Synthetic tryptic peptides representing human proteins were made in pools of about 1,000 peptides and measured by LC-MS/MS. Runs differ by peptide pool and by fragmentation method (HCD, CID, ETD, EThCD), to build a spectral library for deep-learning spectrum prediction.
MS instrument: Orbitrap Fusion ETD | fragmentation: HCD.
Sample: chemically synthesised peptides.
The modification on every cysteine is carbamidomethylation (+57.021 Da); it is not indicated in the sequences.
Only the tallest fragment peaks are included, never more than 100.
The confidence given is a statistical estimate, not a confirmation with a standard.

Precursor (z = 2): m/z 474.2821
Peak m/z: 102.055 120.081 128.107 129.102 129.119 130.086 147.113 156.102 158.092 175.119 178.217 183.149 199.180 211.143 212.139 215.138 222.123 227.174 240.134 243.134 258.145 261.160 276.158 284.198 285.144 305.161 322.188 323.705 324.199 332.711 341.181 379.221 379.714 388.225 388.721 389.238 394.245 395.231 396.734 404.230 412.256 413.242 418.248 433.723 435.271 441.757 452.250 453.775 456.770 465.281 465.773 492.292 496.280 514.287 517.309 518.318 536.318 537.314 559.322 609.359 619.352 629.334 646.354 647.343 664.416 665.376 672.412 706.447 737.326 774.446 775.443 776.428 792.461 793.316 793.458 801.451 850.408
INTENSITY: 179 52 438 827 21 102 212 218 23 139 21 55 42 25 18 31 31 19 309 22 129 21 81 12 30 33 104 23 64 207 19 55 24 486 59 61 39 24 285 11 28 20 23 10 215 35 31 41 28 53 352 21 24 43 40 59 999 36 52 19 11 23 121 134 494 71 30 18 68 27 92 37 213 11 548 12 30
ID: [Acetyl]-LKQFLEK
Conf.: 85%
Modified residues: acetylation on the N-terminus
Chemical formula: C45H74N10O12
Calculated mass: 946.5488 Da
Error: +0.9 ppm
Bonds covered: 6 of 6
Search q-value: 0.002
Neutral mass: 946.550 Da
Residues the ladder does not order: none
Identified fragments: 102.055 (immonium E), 120.081 (immonium F), 128.107 (a1), 129.102 (y1-H2O), 130.086 (y1-NH3), 147.113 (y1), 156.102 (b1), 215.138 (internal LE-CO), 243.134 (internal LE), 258.145 (y2-H2O), 261.160 (internal FL), 276.158 (y2), 284.198 (b2), 388.225 (y6-NH3^2), 389.238 (y3), 394.245 (b3-H2O), 395.231 (b3-NH3), 396.734 (y6^2), 404.230 (internal KQF), 412.256 (b3), 465.281 (p-H2O^2), 465.773 (p-NH3^2), 559.322 (b4), 646.354 (y5-H2O), 647.343 (y5-NH3), 672.412 (b5), 774.446 (y6-H2O), 775.443 (y6-NH3), 792.461 (y6), 801.451 (b6)